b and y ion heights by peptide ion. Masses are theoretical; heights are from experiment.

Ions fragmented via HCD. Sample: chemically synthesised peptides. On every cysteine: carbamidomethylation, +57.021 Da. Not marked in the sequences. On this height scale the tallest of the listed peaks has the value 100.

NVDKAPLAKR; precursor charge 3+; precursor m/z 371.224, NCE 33
BEGIN PEAKS
175.119 | 32 (y1)
187.629 | 2 (y3^2+)
214.119 | 3 (b2)
292.698 | 21 (y5^2+)
303.214 | 9 (y2)
328.216 | 7 (y6^2+)
329.146 | 2 (b3)
374.251 | 44 (y3)
392.264 | 10 (y7^2+)
449.777 | 11 (y8^2+)
457.241 | 1 (b4)
487.335 | 22 (y4)
499.311 | 1 (y9^2+)
528.278 | 6 (b5)
584.388 | 100 (y5)
655.425 | 33 (y6)
783.520 | 3 (y7)
898.547 | 1 (y8)
END PEAKS

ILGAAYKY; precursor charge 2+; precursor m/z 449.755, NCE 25
BEGIN PEAKS
182.081 | 9 (y1)
227.175 | 28 (b2)
284.197 | 5 (b3)
308.160 | 1 (y5^2+)
310.176 | 10 (y2)
336.671 | 1 (y6^2+)
355.234 | 1 (b4)
393.213 | 4 (y7^2+)
426.271 | 1 (b5)
473.239 | 6 (y3)
544.277 | 7 (y4)
589.334 | 1 (b6)
615.314 | 4 (y5)
672.335 | 100 (y6)
717.429 | 2 (b7)
785.419 | 18 (y7)
END PEAKS

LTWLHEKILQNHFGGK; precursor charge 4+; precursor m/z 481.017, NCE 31
BEGIN PEAKS
131.081 | 2 (y3^2+)
147.113 | 15 (y1)
204.134 | 8 (y2)
215.139 | 24 (b2)
261.156 | 16 (y3)
330.167 | 2 (y6^2+)
408.224 | 28 (y4)
450.738 | 11 (y8^2+)
469.921 | 53 (y12^3+)
507.280 | 8 (y9^2+)
507.616 | 31 (y13^3+)
511.295 | 3 (b8^2+)
545.283 | 13 (y5)
569.642 | 44 (y14^3+)
571.327 | 10 (y10^2+)
592.318 | 3 (b15^3+)
603.325 | 53 (y15^3+)
635.849 | 22 (y11^2+)
659.326 | 26 (y6)
704.378 | 100 (y12^2+)
760.920 | 50 (y13^2+)
787.385 | 15 (y7)
900.469 | 23 (y8)
1013.553 | 13 (y9)
1141.648 | 12 (y10)
1270.690 | 3 (y11)
END PEAKS

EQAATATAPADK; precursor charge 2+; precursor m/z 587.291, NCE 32
BEGIN PEAKS
147.113 | 8 (y1)
258.108 | 32 (b2)
262.140 | 7 (y2)
329.146 | 9 (b3)
333.177 | 5 (y3)
430.230 | 100 (y4)
501.267 | 26 (y5)
602.314 | 36 (y6)
673.352 | 44 (y7)
774.399 | 66 (y8)
845.436 | 40 (y9)
916.473 | 61 (y10)
END PEAKS

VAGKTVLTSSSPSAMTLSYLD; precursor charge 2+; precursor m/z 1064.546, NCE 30
BEGIN PEAKS
171.113 | 10 (b2)
247.129 | 100 (y2)
356.229 | 20 (b4)
410.192 | 26 (y3)
457.277 | 48 (b5)
497.224 | 15 (y4)
556.345 | 73 (b6)
608.333 | 13 (b13^2+)
643.851 | 16 (b14^2+)
669.429 | 98 (b7)
709.371 | 24 (b15^2+)
759.895 | 22 (b16^2+)
770.477 | 56 (b8)
816.437 | 15 (b17^2+)
857.509 | 19 (b9)
913.434 | 10 (y8)
944.541 | 22 (b10)
1031.573 | 74 (b11)
1097.518 | 21 (y10)
1215.658 | 15 (b13)
1286.695 | 36 (b14)
1417.736 | 27 (b15)
1518.783 | 19 (b16)
1631.867 | 10 (b17)
END PEAKS

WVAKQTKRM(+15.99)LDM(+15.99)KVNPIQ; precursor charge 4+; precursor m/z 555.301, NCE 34
BEGIN PEAKS
147.076 | 100 (y1)
260.160 | 4 (y2)
286.155 | 17 (b2)
357.213 | 4 (y3)
458.583 | 1 (b11^3+)
471.256 | 2 (y4)
485.287 | 2 (b4)
550.294 | 6 (b13^3+)
570.325 | 6 (y5)
573.316 | 5 (b9^2+)
583.316 | 5 (b14^3+)
613.346 | 3 (b5)
621.331 | 11 (b15^3+)
621.338 | 11 (y15^3+)
645.017 | 3 (y16^3+)
653.682 | 11 (b16^3+)
687.372 | 6 (b11^2+)
691.376 | 4 (b17^3+)
714.393 | 2 (b6)
760.889 | 3 (b12^2+)
824.937 | 3 (b13^2+)
845.455 | 2 (y7)
874.471 | 2 (b14^2+)
931.492 | 3 (b15^2+)
931.503 | 3 (y15^2+)
END PEAKS

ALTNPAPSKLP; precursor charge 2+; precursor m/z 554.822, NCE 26
BEGIN PEAKS
116.071 | 100 (y1)
185.128 | 25 (b2)
355.216 | 21 (y7^2+)
497.290 | 27 (b10^2+)
541.334 | 36 (y5)
709.424 | 51 (y7)
880.489 | 22 (b9)
993.573 | 85 (b10)
END PEAKS